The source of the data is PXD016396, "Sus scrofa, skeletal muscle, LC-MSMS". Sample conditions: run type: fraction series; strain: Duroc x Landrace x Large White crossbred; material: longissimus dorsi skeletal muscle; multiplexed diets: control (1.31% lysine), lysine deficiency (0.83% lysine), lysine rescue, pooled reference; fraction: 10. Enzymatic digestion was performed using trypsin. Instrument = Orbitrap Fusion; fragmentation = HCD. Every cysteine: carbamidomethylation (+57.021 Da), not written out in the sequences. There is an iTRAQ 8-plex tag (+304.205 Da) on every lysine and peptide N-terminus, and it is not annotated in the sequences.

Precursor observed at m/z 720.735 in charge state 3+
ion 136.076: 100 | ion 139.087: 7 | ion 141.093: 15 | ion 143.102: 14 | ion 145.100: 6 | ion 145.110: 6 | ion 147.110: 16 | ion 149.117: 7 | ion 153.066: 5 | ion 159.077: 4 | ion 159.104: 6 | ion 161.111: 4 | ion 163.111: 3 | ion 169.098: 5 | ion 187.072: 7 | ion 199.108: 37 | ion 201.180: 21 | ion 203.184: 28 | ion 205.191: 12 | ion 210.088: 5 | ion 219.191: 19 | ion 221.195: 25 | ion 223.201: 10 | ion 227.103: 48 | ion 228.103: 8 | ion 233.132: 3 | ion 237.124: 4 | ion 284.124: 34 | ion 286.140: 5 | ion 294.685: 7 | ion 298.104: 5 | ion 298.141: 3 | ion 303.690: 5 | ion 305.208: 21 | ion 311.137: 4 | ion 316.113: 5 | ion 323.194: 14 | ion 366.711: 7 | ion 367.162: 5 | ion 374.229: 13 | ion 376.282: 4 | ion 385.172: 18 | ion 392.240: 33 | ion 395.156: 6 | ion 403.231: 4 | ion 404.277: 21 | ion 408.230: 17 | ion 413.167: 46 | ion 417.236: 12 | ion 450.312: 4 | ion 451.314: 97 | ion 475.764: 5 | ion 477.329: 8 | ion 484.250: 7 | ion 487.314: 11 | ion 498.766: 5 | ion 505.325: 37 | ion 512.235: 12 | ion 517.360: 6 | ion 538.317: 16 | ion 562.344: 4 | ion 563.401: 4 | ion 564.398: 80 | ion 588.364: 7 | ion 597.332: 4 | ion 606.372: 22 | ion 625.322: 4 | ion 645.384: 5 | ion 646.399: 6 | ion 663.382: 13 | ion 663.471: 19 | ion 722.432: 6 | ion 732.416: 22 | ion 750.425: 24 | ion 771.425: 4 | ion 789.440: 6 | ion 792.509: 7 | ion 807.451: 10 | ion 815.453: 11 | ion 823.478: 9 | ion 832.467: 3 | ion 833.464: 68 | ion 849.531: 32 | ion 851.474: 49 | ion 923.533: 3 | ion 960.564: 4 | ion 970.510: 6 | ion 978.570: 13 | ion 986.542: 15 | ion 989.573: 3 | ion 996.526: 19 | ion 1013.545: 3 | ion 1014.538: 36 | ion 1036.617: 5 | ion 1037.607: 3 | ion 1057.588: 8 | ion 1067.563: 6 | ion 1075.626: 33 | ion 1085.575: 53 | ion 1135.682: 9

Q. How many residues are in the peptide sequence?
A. Its length is 15 residues.

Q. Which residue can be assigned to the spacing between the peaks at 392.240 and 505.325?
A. A gap of 113.085 fits leucine or isoleucine (L/I), residue mass 113.084.

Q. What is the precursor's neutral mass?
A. Taking the proton mass 1.00728 off the m/z and then multiplying by 3 gives 2159.183 Da.

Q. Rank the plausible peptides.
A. SITGSTYAPEGEVLK [almost certain]

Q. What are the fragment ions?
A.
imm Y	136.08
y(1)	451.31
y(2)	564.40
b(6)-H2O	833.46
b(8)	1085.58
b(6)	851.47
int PE	227.10
int PEGE	413.17
b(2)	505.33
int PE-CO	199.11
b(7)	1014.54
int PEG	284.12
b(1)	392.24
y(7)	1075.63
y(5)	849.53
b(5)	750.43
b(3)	606.37
b(5)-H2O	732.42
y(3)	663.47
b(7)-H2O	996.53
y(7)++	538.32
a(7)	986.54
y(6)	978.57
int PEGEV	512.24
b(2)-H2O	487.31
a(6)	823.48
a(2)	477.33
b(3)-H2O	588.36
int EG	187.07
y(4)	792.51
b(8)-H2O	1067.56
a(5)	722.43
int AP	169.10
int GEV	286.14
b(4)-H2O	645.38
int EGE-H2O	298.10
int EGE	316.11
int TG	159.08
y(6)-H2O	960.56